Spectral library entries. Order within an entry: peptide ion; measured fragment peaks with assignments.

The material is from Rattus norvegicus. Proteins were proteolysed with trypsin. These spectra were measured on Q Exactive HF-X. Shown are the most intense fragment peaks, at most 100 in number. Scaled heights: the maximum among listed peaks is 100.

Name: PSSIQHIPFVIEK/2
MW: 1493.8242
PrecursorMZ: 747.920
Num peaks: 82
201.120 13
209.100 11
215.140 10
217.130 10
226.120 6
229.120 8
234.120 12
240.130 13
243.130 14
244.170 7
245.130 20 int. PF
248.160 11
249.100 20
251.150 10 int. HI
254.110 44 b3-H2O
258.140 42 y2-H2O
262.120 11
266.120 25
272.120 27 b3
276.160 27 y2
280.170 6
312.150 6
339.200 11
344.200 34 int. PFV
357.210 20
362.180 6
367.200 16 b4-H2O
372.170 7
379.210 15 int. IQH
385.210 12 b4
389.240 32 y3
395.180 15
413.190 8
457.280 17 int. IPFV
462.240 5
485.250 13
487.250 5
488.310 13 y4
490.270 6
495.260 9 b5-H2O
497.250 5
504.270 13 b9 2+
513.270 14 b5
524.310 6
539.810 10
540.300 5
553.810 10 b10 2+
556.260 6
579.320 9
584.490 5
586.320 8 int. PFVIE
594.330 5
618.370 10
622.330 16 a6
632.310 8 b6-H2O
650.320 58 b6
666.350 10 b12-NH3 2+
684.370 74
699.400 10 y12 2+
717.420 6
729.360 9
730.340 13
732.430 100 y6
735.410 13
763.410 74 b7
845.510 21 y7
873.430 12
895.460 6
920.530 9
931.510 8
932.540 8
982.570 22 y8
1007.540 13 b9
1047.550 14
1048.570 6
1083.610 10
1093.600 9 y9-NH3
1106.600 19 b10
1118.580 11
1219.670 9 b11
1232.610 6
1267.550 5
Confidence: 99%

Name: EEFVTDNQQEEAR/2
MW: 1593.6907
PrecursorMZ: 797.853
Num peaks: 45
201.120 4
209.770 1
213.090 6
219.150 21
231.100 20 a2
241.080 17 b2-H2O
246.160 18 y2
247.150 5
259.090 67 b2
260.100 5
277.120 3 int. EF
330.180 3 int. FVT-H2O
348.190 4 int. FVT
357.180 2
358.170 2 y3-NH3
360.150 9
375.200 11 y3
376.630 2
388.150 23 b3-H2O
406.160 27 b3
459.220 5
477.230 2 a4
486.220 2 y8-H2O 2+
487.220 4 b4-H2O
504.240 12 y4
505.230 3 b4
584.470 2
588.260 4 b5-H2O
632.300 14 y5
665.280 3
743.340 4 y6-NH3
760.360 8 y6
857.380 5 y7-NH3
874.400 34 y7
972.400 3 y8-NH3
989.430 31 y8
1046.450 3
1072.450 5 y9-H2O
1073.440 10 b9-H2O
1090.470 100 y9
1091.230 2
1092.470 6
1172.510 3 y10-NH3
1189.540 25 y10
1336.600 10 y11
Confidence: 99%